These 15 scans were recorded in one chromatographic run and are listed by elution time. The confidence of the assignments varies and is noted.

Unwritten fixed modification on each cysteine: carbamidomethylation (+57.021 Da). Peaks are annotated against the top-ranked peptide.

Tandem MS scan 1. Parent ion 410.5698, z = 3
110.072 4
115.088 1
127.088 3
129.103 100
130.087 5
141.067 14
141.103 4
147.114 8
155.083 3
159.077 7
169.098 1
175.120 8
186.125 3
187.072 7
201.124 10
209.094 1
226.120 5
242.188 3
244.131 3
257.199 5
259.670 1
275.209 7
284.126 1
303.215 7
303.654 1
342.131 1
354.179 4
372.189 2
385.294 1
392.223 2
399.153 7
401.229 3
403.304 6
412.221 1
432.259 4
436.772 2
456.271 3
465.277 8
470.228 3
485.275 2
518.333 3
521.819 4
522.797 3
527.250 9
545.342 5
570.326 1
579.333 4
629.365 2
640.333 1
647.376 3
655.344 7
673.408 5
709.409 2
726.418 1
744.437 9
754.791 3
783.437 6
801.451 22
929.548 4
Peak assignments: y1 +K at 147.11 | y2 +K at 275.21 | y6 at 545.34 | y8 +AG at 673.41 | y9 +A at 744.44 | y10 +G at 801.45 | y10²⁺ at 401.23 | y11 +K at 929.55 | y11²⁺ at 465.28 | y1-H2O at 129.10 | y1-NH3 at 130.09 | y2-H2O at 257.20 | b5-NH3 at 412.22 | a2 at 115.09
Best candidate: AASAKGAAGAAGAKK (98%)
Protein match: Paired mesoderm homeobox protein 2A (PHOX2A, O14813)

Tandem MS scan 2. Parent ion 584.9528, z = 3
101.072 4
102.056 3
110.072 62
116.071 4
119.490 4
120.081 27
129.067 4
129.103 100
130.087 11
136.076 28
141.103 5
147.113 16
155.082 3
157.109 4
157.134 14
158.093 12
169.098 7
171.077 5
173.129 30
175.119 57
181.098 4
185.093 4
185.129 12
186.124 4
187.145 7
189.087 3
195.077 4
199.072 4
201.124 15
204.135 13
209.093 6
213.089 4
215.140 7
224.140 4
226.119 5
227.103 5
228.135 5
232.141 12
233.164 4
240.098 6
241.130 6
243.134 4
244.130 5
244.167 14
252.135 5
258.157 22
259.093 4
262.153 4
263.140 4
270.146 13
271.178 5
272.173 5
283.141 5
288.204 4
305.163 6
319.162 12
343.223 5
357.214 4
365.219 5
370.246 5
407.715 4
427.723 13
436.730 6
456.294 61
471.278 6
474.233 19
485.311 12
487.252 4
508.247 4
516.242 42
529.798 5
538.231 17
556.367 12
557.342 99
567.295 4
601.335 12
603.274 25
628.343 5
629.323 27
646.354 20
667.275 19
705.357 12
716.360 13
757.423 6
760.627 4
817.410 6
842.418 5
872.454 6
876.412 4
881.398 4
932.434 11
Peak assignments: y1 +R at 175.12 | y4 +SEM(ox) at 538.23 | y5 +E at 667.28 | y7 +TL at 881.40 | b2 +TR at 258.16 | b4 +EE at 516.24 | b5 +L at 629.32 | b6 +K at 757.42 | b7 +D at 872.45 | b7²⁺ at 436.73 | b8²⁺ +T at 487.25 | b12²⁺ at 716.36 | y1-H2O at 157.11 | y1-NH3 at 158.09 | y4-CH4SO at 474.23 | y5-CH4SO at 603.27 | y8-CH4SO at 932.43 | y13-H2O²⁺ at 817.41 | b2-NH3 at 241.13 | b7-H2O²⁺ at 427.72 | a5 at 601.34 | int(LKD) at 357.21 | Imm-E at 102.06
Best candidate: TREELKDTLESEM(ox)R (99%)
Protein match: DnaJ homolog subfamily C member 13 (DNAJC13, O75165)

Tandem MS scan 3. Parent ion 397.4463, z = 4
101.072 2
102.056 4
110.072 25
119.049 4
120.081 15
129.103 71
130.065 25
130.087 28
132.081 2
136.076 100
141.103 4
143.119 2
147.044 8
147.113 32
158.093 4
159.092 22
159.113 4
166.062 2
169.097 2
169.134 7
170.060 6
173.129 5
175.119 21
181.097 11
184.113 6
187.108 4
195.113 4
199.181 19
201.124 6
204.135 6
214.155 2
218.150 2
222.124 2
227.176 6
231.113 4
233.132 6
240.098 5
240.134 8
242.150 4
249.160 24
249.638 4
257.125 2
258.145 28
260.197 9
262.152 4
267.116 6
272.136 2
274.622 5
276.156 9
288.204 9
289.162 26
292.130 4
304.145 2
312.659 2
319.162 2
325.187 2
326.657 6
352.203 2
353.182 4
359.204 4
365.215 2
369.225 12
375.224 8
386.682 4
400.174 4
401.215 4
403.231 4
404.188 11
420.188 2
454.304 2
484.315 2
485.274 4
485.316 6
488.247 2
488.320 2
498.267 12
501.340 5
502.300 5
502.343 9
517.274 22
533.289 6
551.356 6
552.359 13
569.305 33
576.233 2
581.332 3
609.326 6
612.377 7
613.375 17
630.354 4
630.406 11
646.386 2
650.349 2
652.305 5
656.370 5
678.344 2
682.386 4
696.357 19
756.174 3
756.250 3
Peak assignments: y1 +K at 147.11 | y2 +E at 276.16 | y3 +V at 375.22 | b2 +KE at 258.15 | b5 +QEH at 652.31 | b5²⁺ at 326.66 | b6²⁺ +M(ox) at 400.17 | b6³⁺ at 267.12 | y1-H2O at 129.10 | y1-NH3 at 130.09 | b2-H2O at 240.13 | Imm-Q at 101.07 | Imm-E at 102.06 | Imm-H at 110.07 | Imm-W at 159.09
Best candidate: KEQEHM(ox)INWVEK (99%)
Protein match: ATP synthase peripheral stalk subunit b, mitochondrial (ATP5PB, P24539)

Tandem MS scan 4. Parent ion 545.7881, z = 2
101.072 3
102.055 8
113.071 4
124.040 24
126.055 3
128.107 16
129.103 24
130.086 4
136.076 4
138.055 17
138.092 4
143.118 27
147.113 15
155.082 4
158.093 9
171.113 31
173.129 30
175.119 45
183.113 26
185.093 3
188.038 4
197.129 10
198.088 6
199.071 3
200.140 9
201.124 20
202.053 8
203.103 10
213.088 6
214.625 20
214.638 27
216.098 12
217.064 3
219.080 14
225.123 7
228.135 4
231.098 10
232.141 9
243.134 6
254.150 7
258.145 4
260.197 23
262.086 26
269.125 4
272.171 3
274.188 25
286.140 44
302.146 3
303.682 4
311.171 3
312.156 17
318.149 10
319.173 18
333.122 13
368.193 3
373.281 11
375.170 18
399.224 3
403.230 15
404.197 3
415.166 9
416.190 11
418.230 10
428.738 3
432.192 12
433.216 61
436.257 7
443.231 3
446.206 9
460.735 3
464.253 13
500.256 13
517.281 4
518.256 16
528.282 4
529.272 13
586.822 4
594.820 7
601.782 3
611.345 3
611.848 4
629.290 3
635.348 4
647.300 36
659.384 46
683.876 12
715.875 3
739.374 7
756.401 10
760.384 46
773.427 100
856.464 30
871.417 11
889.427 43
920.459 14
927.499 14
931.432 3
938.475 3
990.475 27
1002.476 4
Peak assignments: y1 +R at 175.12 | y2 +G at 232.14 | y3 +S at 319.17 | y4 +N at 433.22 | y6 +IL at 659.38 | y7 +N at 773.43 | y8 +M(ox) at 920.46 | y8²⁺ at 460.74 | b2 +VA at 171.11 | b3 +M(ox) at 318.15 | b4 +N at 432.19 | y1-NH3 at 158.09 | y3-NH3 at 302.15 | y4-NH3 at 416.19 | y5-NH3 at 529.27 | y7-NH3 at 756.40 | y8-CH4SO at 856.46 | y8-CH4SO²⁺ at 428.74 | y9-CH4SO at 927.50 | b3-CH4SO at 254.15 | b4-CH4SO at 368.19 | b4-NH3 at 415.17 | a2 at 143.12 | a4 at 404.20 | int(AM(ox)N) at 333.12 | int(M(ox)NI) at 375.17 | int(AM(ox)NI) at 446.21
Best candidate: VAM(ox)NILNSGR (99%)
Protein match: Complex I assembly factor ACAD9, mitochondrial (ACAD9, Q9H845)

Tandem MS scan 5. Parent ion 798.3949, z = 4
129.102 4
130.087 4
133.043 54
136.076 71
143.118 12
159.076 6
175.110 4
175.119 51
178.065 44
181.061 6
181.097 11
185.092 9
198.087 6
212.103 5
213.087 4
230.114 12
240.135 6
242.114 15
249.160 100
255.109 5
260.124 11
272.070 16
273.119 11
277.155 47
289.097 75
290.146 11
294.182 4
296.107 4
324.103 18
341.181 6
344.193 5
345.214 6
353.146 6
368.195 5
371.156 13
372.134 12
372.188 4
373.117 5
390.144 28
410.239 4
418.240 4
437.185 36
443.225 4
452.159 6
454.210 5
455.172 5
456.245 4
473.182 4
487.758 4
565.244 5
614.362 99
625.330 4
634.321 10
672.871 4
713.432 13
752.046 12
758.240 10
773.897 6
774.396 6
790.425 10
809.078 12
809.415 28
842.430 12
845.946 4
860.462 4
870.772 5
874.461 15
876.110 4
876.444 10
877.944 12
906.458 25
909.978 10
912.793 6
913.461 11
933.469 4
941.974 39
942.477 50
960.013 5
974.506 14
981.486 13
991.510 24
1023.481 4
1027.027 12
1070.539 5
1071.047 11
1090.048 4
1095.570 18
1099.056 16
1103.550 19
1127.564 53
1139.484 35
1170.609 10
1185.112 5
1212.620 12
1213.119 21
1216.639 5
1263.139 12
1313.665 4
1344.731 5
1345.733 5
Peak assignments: y1 +R at 175.12 | y2 +D at 290.15 | y3 +K at 418.24 | y5 +PV at 614.36 | y6 +V at 713.43 | y7 +M(ox) at 860.46 | y8 +N at 974.51 | y8²⁺ at 487.76 | y9 +E at 1103.55 | y10 +I at 1216.64 | y11 +K at 1344.73 | y11²⁺ at 672.87 | y13²⁺ +SD at 773.90 | y14²⁺ +A at 809.42 | y15²⁺ +H at 877.94 | y16²⁺ +G at 906.46 | y17²⁺ +A at 941.97 | y18²⁺ +V at 991.51 | y19²⁺ +A at 1027.03 | y20²⁺ +S at 1070.54 | y21²⁺ +G at 1099.06 | y22²⁺ +G at 1127.56 | y22³⁺ at 752.05 | y24²⁺ +GL at 1212.62 | y25²⁺ +T at 1263.14 | y25³⁺ at 842.43 | y26²⁺ +T at 1313.67 | y26³⁺ at 876.11 | b2 +LY at 277.16 | b3 +C at 437.19 | b4 +Q at 565.24 | y2-NH3 at 273.12 | y15-CH4SO²⁺ at 845.95 | y16-CH4SO²⁺ at 874.46 | y17-CH4SO²⁺ at 909.98 | y17-NH3²⁺ at 933.47 | y21-H2O²⁺ at 1090.05 | y22-CH4SO²⁺ at 1095.57 | a2 at 249.16 | int(TG) at 159.08 | int(QT-H2O) at 212.10 | int(QT) at 230.11 | int(TTG-H2O) at 242.11 | int(TTG) at 260.12 | int(CQ) at 289.10 | int(YC-CO) at 296.11 | int(YC) at 324.10 | int(CQT-H2O) at 372.13 | int(CQT) at 390.14 | int(YCQ) at 452.16 | Imm-C(cam) at 133.04 | Imm-Y at 136.08 | y13²⁺ iso1 at 774.40 | y26³⁺ iso1 at 876.44 | y17²⁺ iso1 at 942.48 | y20²⁺ iso1 at 1071.05 | y24²⁺ iso1 at 1213.12 | y11 iso1 at 1345.73
Best candidate: LYCQTTGLGGSAVAGHASDKIENM(ox)VPVKDR (99%)
Protein match: Cytochrome c oxidase assembly protein COX11, mitochondrial (COX11, Q9Y6N1)

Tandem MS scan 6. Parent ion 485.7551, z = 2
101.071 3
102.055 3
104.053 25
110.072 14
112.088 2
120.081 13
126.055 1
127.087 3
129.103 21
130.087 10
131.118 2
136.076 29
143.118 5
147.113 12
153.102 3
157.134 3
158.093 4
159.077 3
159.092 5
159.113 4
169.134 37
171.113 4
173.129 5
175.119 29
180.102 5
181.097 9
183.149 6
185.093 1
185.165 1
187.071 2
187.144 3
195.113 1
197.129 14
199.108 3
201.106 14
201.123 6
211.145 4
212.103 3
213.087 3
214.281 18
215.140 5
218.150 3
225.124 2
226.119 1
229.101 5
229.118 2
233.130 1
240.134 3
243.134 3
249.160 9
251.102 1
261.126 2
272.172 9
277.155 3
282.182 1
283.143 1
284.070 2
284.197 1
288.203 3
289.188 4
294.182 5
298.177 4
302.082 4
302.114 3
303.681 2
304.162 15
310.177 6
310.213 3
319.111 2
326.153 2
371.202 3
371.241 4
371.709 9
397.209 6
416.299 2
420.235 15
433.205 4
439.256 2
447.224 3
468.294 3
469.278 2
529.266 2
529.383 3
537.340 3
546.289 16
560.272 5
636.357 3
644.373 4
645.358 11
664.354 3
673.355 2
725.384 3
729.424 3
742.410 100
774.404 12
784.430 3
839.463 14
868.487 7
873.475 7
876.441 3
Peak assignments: y1 +R at 175.12 | y2 +E at 304.16 | y3 +E at 433.21 | y4 +L at 546.29 | y5 +V at 645.36 | y6 +P at 742.41 | y6²⁺ at 371.71 | y7 +P at 839.46 | y7²⁺ at 420.24 | b2 +MP at 229.10 | b3 +P at 326.15 | y1-NH3 at 158.09 | y4-NH3 at 529.27 | y6-NH3 at 725.38 | a2 at 201.11 | int(PPV) at 294.18 | int(PVL) at 310.21 | int(PVLE) at 439.26 | Imm-E at 102.06 | Imm-M at 104.05 | Imm-R-NH3 at 112.09
Best candidate: MPPVLEER (99%)
Protein match: Small ribosomal subunit protein mS22 (MRPS22, P82650)

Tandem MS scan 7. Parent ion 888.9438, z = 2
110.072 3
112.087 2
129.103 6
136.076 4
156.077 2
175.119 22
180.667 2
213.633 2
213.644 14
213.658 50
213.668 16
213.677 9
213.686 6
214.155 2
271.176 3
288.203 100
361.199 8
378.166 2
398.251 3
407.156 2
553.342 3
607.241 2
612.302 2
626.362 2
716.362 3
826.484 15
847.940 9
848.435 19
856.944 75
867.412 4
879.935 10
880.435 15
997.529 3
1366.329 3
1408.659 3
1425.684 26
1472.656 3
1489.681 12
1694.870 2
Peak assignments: y1 +R at 175.12 | y2 +I at 288.20 | b3 +QLR at 398.25 | b5 +VE at 626.36 | b8 +ELE at 997.53 | b12 at 1489.68 | y2-NH3 at 271.18 | b12-CH4SO at 1425.68 | b12-NH3 at 1472.66 | a2 at 214.16 | p-CH4SO²⁺ at 856.94 | p-H2O²⁺ at 879.94 | p-NH3²⁺ at 880.44 | Imm-R-NH3 at 112.09
Best candidate: QLRVEELEM(ox)TEDIR (90%)
Protein match: Golgi apparatus protein 1 (GLG1, Q92896)

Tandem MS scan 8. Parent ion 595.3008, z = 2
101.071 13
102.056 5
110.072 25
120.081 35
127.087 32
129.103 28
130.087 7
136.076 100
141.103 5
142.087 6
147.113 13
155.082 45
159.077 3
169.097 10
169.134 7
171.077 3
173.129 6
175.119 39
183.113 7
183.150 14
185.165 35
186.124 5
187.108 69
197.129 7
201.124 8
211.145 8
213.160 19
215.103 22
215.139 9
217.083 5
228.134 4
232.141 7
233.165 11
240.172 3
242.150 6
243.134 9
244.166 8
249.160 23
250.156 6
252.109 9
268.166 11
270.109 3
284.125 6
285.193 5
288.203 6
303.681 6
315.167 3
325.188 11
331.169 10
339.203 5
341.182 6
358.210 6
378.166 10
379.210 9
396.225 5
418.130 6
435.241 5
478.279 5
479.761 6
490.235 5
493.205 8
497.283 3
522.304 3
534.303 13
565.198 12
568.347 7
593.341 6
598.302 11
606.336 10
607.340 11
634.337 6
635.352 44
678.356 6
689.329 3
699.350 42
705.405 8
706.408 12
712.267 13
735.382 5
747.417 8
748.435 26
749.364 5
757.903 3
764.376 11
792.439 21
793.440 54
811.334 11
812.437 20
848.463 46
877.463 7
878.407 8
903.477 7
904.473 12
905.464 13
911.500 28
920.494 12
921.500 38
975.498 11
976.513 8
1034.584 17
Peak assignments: y1 +R at 175.12 | y2 +L at 288.20 | y3 +M(ox) at 435.24 | y4 +Y at 598.30 | y5 +T at 699.35 | y6 +L at 812.44 | y7 +Y at 975.50 | b2 +DV at 215.10 | b3 +Y at 378.17 | y4-CH4SO at 534.30 | y5-CH4SO at 635.35 | y6-CH4SO at 748.44 | y7-CH4SO at 911.50 | a2 at 187.11 | Imm-Y at 136.08
Best candidate: DVYLTYM(ox)LR (99%)
Protein match: TraB domain-containing protein (TRABD, Q9H4I3)
Probable second peptide in the scan: GPLQSVQVFGR, charge 2, m/z 594.33; its peaks: b2 at 155.08 | y2 at 232.14 | b3 at 268.17 | y3 at 379.21 | b4 at 396.23 | y4 at 478.28 | y5 at 606.34 | y6 at 705.41 | y7 at 792.44 | y8 at 920.49

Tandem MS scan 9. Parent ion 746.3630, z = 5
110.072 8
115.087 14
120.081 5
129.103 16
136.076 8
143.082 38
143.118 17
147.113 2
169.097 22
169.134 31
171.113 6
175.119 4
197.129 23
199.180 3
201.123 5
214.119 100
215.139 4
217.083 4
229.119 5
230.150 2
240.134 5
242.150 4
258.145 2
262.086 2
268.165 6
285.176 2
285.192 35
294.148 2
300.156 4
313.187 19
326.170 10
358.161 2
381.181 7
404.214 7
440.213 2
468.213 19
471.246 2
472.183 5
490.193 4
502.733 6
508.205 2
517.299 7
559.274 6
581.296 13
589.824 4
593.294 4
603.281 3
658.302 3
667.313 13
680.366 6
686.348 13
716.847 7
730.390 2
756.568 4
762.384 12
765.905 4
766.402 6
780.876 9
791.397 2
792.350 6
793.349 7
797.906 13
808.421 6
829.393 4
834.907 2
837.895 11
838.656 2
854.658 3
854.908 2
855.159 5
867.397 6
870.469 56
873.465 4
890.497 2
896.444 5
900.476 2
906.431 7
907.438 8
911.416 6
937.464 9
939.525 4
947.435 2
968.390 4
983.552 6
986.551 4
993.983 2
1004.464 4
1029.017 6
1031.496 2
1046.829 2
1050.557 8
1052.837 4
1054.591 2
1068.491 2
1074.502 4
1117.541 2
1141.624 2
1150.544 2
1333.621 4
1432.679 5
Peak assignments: y1 +K at 147.11 | y2 +M(ox) at 294.15 | y3 +S at 381.18 | y4 +S at 468.21 | y5 +L at 581.30 | y6 +V at 680.37 | y7 +Q at 808.42 | y8 +E at 937.46 | y9 +L at 1050.56 | y10²⁺ +K at 589.82 | y13²⁺ +SEE at 762.38 | y14²⁺ +A at 797.91 | b2 +AA at 143.08 | b3 +A at 214.12 | b4 +V at 313.19 | b18²⁺ at 993.98 | y1-H2O at 129.10 | y2-CH4SO at 230.15 | y4-CH4SO at 404.21 | y5-CH4SO at 517.30 | y7-NH3 at 791.40 | y8-CH4SO at 873.47 | y9-CH4SO at 986.55 | y13-CH4SO²⁺ at 730.39 | y14-CH4SO²⁺ at 765.91 | b9-NH3 at 896.44 | a2 at 115.09 | a4 at 285.19 | int(AAV) at 242.15 | int(AVP) at 268.17 | int(PVE) at 326.17 | Imm-H at 110.07 | Imm-F at 120.08 | y14-CH4SO²⁺ iso1 at 766.40
Best candidate: AAAVPVEFQEHHLSEVQNM(ox)ASEEKLEQVLSSM(ox)K (99%)
Protein match: Isocitrate dehydrogenase [NAD] subunit beta, mitochondrial (IDH3B, O43837)

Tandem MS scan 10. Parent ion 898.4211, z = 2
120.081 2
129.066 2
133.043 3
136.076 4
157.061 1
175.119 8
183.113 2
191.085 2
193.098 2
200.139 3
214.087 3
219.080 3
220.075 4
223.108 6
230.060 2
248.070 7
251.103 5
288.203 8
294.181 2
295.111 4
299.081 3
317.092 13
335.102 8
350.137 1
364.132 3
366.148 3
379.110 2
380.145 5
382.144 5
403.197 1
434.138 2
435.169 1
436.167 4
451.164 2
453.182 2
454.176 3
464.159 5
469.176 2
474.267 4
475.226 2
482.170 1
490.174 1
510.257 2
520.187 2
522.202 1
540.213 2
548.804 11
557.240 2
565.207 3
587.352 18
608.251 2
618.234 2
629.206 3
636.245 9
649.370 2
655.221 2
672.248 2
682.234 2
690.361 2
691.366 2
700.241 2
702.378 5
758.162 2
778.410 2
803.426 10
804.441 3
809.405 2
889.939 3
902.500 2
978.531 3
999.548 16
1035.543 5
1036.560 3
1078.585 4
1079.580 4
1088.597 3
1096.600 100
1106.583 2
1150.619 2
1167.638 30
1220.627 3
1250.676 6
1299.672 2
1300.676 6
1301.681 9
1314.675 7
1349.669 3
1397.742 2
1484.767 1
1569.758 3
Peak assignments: y1 +R at 175.12 | y2 +L at 288.20 | y4 +GE at 474.27 | y5 +L at 587.35 | y6 +D at 702.38 | y7 +T at 803.43 | y8 +V at 902.50 | y9 +P at 999.55 | y10 +P at 1096.60 | y10²⁺ at 548.80 | y11 +A at 1167.64 | y12 +M(ox) at 1314.68 | b2 +CS at 248.07 | b3 +S at 335.10 | b4 +F at 482.17 | b5 +M(ox) at 629.21 | b6 +A at 700.24 | y10-H2O at 1078.59 | y10-NH3 at 1079.58 | y11-NH3 at 1150.62 | y12-CH4SO at 1250.68 | y13-CH4SO at 1397.74 | y14-CH4SO at 1484.77 | y15-H2O²⁺ at 809.41 | b2-H2O at 230.06 | b3-H2O at 317.09 | b4-H2O at 464.16 | b5-CH4SO at 565.21 | b6-CH4SO at 636.25 | b6-H2O at 682.23 | a1 at 133.04 | a2 at 220.08 | a4 at 454.18 | a6 at 672.25 | int(M(ox)A-CO) at 191.09 | int(M(ox)A) at 219.08 | int(PPV) at 294.18 | int(FM(ox)) at 295.11 | int(SFM(ox)-H2O) at 364.13 | int(FM(ox)A) at 366.15 | int(SFM(ox)) at 382.14 | int(SFM(ox)A) at 453.18 | int(SSFM(ox)) at 469.18 | int(PPVTD) at 510.26 | Imm-F at 120.08
Best candidate: CSSFM(ox)APPVTDLGELR (99%)
Protein match: Oxygen-dependent coproporphyrinogen-III oxidase, mitochondrial (CPOX, P36551)

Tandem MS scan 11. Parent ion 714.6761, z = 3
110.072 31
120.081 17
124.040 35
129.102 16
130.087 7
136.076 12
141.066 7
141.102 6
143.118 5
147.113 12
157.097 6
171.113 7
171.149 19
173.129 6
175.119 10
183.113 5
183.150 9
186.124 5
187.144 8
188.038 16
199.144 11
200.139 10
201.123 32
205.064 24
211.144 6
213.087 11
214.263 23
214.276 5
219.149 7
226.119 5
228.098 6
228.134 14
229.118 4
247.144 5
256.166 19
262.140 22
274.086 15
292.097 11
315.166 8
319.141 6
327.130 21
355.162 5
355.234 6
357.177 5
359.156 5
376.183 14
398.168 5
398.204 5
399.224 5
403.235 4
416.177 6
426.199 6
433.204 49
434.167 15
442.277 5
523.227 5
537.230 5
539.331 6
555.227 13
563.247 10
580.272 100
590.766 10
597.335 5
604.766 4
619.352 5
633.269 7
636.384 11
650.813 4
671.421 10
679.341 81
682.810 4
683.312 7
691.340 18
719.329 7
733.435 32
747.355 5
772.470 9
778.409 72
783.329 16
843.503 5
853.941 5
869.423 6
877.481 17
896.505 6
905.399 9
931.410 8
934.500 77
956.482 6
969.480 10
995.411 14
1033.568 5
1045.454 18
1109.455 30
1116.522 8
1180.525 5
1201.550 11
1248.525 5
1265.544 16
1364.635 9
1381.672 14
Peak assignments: y1 +K at 147.11 | y8 at 778.41 | y9 +V at 877.48 | b9 at 1265.54 | b9²⁺ at 633.27 | b10 +V at 1364.64 | b10²⁺ at 682.81 | y1-H2O at 129.10 | y1-NH3 at 130.09 | b9-CH4SO at 1201.55 | b9-NH3 at 1248.53 | Imm-F at 120.08 | b10²⁺ iso1 at 683.31
Best candidate: (ac)-FCPM(ox)ICREIVKNGTGSSK (60%)

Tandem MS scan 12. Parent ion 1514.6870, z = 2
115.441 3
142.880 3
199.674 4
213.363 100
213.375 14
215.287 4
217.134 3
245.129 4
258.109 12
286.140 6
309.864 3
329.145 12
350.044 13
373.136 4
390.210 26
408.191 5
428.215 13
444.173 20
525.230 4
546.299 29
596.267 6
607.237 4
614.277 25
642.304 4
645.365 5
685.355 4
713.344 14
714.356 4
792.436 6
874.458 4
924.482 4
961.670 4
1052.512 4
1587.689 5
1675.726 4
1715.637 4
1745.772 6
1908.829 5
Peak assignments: y4 at 390.21 | y6 +GV at 546.30 | y7 +V at 645.37 | y8 +F at 792.44 | y10 +EM at 1052.51 | y15 at 1587.69 | y17 +AS at 1745.77 | y18 +Y at 1908.83 | b5 at 428.22 | b7 +AD at 614.28 | b8 +V at 713.34 | y2-NH3 at 245.13 | b7-H2O at 596.27 | a8 at 685.36 | int(AGE) at 258.11 | int(ADV) at 286.14 | int(AGEA) at 329.15 | int(GEAD) at 373.14 | int(PFY) at 408.19
Best candidate: AVAGEADVPFYYASGSEFDEMFVGVGASR (90%)

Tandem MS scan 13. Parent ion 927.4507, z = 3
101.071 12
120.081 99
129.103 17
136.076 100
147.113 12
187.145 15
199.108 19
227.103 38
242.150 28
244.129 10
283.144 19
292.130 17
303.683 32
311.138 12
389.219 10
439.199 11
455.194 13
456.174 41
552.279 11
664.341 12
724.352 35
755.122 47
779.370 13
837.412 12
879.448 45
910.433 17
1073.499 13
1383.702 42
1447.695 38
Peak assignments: y1 +K at 147.11 | y3²⁺ +LL at 187.15 | y7 at 879.45 | y12 at 1447.70 | y12²⁺ at 724.35 | b2 +LQ at 242.15 | b7 at 910.43 | b8 +Y at 1073.50 | y1-H2O at 129.10 | y12-CH4SO at 1383.70 | int(PE-CO) at 199.11 | int(PE) at 227.10 | int(YF-CO) at 283.14 | int(QY) at 292.13 | int(YF) at 311.14 | int(QYF) at 439.20 | int(YQY) at 455.19 | int(PEND) at 456.17 | int(QYFL) at 552.28 | Imm-Q at 101.07 | Imm-F at 120.08 | Imm-Y at 136.08
Best candidate: LQYDVYQYFLPENDLTEEM(ox)LLK (90%)
Protein match: Transmembrane 7 superfamily member 3 (TM7SF3, Q9NS93)

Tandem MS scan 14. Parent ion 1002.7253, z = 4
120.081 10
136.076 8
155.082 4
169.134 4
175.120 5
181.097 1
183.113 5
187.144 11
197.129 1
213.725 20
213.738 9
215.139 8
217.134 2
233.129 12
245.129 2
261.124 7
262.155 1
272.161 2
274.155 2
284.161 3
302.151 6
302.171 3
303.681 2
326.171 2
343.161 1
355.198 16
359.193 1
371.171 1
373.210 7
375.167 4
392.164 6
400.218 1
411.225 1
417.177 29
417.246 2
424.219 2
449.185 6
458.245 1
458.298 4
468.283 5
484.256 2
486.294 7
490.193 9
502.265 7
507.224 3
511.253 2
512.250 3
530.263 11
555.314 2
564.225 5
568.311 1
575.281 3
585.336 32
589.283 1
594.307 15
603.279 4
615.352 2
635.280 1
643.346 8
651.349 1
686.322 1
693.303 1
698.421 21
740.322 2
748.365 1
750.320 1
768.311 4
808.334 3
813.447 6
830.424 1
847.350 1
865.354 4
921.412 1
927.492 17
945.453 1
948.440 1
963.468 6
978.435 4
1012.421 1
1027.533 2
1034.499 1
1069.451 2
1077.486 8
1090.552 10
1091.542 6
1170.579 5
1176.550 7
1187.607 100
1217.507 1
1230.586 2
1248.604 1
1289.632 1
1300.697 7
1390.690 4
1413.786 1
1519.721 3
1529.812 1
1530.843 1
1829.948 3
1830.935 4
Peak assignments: y1 +R at 175.12 | y3 +LE at 417.25 | y5 +PA at 585.34 | y6 +L at 698.42 | y7 +D at 813.45 | y8 +N at 927.49 | y9 +Y at 1090.55 | y10 +P at 1187.61 | y10²⁺ at 594.31 | y11 +I at 1300.70 | y12 +I at 1413.79 | y16 at 1829.95 | b2 +TL at 215.14 | b3 +S at 302.17 | b4 +A at 373.21 | b5 +I at 486.29 | b10 at 963.47 | b13 +PTS at 1248.60 | y3-NH3 at 400.22 | y5-NH3 at 568.31 | y10-NH3 at 1170.58 | b2-H2O at 197.13 | b3-H2O at 284.16 | b4-H2O at 355.20 | b5-H2O at 468.28 | b6-H2O at 555.31 | b9-H2O at 830.42 | b10-H2O at 945.45 | b13-H2O at 1230.59 | a2 at 187.14 | a5 at 458.30 | int(GP) at 155.08 | int(PF-CO) at 217.13 | int(PY-CO) at 233.13 | int(PF) at 245.13 | int(PY) at 261.12 | int(LSA) at 272.16 | int(FGP) at 302.15 | int(DLP) at 326.17 | int(NDL) at 343.16 | int(SAIS) at 359.19 | int(PYN) at 375.17 | int(PFM(ox)) at 392.16 | int(PALE) at 411.23 | int(PGFD) at 417.18 | int(GPFM(ox)) at 449.19 | int(PYND) at 490.19 | int(PGFDI) at 530.26 | int(PYNDL) at 603.28 | int(PGFDII) at 643.35 | int(PFM(ox)PGF) at 693.30 | Imm-F at 120.08 | Imm-Y at 136.08
Best candidate: TLSAISSSTDPTSYDGFGPFM(ox)PGFDIIPYNDLPALER (90%)
Protein match: Ornithine aminotransferase, mitochondrial (OAT, P04181)

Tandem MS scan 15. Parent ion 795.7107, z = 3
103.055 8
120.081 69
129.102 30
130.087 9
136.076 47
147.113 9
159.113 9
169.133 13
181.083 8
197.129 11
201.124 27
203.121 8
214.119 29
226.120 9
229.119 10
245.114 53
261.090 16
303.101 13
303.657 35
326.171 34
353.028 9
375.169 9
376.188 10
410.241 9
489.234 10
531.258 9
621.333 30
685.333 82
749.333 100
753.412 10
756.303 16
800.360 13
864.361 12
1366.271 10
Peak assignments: y1 +K at 147.11 | y7 at 749.33 | y7²⁺ at 375.17 | y8 +D at 864.36 | b2 +VN at 214.12 | b4 +PV at 410.24 | y1-H2O at 129.10 | y1-NH3 at 130.09 | y5-CH4SO at 531.26 | y7-CH4SO at 685.33 | y8-CH4SO at 800.36 | int(PVE) at 326.17 | int(FLD) at 376.19 | int(PVEY) at 489.23 | Imm-F at 120.08 | Imm-Y at 136.08
Best candidate: VNPVEYSIVMEFLDPGGPM(ox)M(ox)K (90%)
Protein match: Sphingomyelin phosphodiesterase 4 (SMPD4, Q9NXE4)

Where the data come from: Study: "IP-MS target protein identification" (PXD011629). Conditions of this sample: material: SDS-PAGE gel band of immunoprecipitate; treatment: immunoprecipitation with monoclonal antibody; extract: antibody pull-down, in-gel digest. The sample was digested using trypsin. Frag. method: HCD.